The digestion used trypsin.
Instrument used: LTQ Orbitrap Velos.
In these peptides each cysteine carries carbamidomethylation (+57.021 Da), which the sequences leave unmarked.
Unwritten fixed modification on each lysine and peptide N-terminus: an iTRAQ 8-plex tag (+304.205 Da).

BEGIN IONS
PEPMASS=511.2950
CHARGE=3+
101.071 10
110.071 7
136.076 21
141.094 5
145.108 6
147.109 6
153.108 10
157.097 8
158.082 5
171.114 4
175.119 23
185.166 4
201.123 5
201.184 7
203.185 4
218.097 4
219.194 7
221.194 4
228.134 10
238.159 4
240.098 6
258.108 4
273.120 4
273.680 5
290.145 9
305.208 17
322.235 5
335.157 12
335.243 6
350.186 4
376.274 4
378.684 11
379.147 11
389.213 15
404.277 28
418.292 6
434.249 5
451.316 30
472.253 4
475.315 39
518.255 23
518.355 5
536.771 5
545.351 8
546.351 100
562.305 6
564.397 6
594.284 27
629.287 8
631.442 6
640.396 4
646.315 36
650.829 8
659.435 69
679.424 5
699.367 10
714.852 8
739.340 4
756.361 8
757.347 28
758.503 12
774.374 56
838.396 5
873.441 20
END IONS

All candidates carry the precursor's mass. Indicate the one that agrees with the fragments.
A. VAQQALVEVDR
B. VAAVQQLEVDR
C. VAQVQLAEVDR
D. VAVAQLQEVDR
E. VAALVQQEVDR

Option E.

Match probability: 0.99
Assignments: 546.351: b3+, 659.435: b4+, 774.374: y6+, 475.315: b2+, 646.315: y5+, 757.347: y6-NH3+, 404.277: b1+, 175.119: y1+, 518.255: y4+, 873.441: y7+, 389.213: y3+, 758.503: b5+, 378.684: y6-H2O++, 228.134: VQ internal, 101.071: Q immonium, 290.145: y2+, 629.287: y5-NH3+, 756.361: y6-H2O+, 240.098: QE-H2O internal, 631.442: a4+, 518.355: a3+, 273.120: y2-NH3+, 258.108: QE internal